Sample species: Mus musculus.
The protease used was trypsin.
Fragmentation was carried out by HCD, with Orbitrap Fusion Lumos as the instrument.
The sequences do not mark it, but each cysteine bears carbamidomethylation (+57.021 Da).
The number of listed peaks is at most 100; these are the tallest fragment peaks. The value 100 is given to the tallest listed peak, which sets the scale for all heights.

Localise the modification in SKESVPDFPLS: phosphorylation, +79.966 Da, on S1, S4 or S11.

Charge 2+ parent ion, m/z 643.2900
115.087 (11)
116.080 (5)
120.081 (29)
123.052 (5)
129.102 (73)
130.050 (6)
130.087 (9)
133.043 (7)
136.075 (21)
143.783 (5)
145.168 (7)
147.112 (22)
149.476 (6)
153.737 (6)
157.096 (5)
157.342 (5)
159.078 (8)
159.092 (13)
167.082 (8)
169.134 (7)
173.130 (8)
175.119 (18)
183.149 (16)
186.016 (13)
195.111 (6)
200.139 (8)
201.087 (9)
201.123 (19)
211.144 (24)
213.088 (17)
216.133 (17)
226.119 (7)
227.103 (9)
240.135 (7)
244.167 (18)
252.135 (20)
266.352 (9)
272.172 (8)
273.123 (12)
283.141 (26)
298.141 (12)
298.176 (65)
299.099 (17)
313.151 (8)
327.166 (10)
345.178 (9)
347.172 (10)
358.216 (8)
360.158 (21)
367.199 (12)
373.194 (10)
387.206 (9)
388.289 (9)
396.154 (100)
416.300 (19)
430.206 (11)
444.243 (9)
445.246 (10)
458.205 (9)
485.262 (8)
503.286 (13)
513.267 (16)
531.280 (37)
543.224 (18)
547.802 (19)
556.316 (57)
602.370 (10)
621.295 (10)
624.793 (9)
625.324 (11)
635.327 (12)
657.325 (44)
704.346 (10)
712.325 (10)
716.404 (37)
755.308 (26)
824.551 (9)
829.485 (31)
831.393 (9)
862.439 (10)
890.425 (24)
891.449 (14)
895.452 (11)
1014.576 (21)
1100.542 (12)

Result: site S11, SKESVPDFPLS[+79.9663]. The modification must be on S11, not on S4, to fit y3+ at 396.154, b5+ at 531.280 and y6+ at 755.308. The observation of y3+ at 396.154, b5+ at 531.280 and y6+ at 755.308 is consistent with S11 and inconsistent with S1.

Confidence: 99%
Matched peaks: 396.154 = y3+ | 298.176 = y3-H3PO4+ | 657.325 = y6-H3PO4+ | 531.280 = b5+ | 120.081 = immonium F | 755.308 = y6+ | 890.425 = b8+ | 360.158 = internal PDF | 201.123 = y2-H3PO4+ | 543.224 = y4+ | 216.133 = b2+ | 299.099 = y2+ | 513.267 = b5-H2O+ | 503.286 = a5+ | 186.016 = y1+ | 1100.542 = b10+ | 445.246 = y4-H3PO4+ | 327.166 = b3-H2O+ | 444.243 = internal KESV | 345.178 = b3+ | 358.216 = internal FPL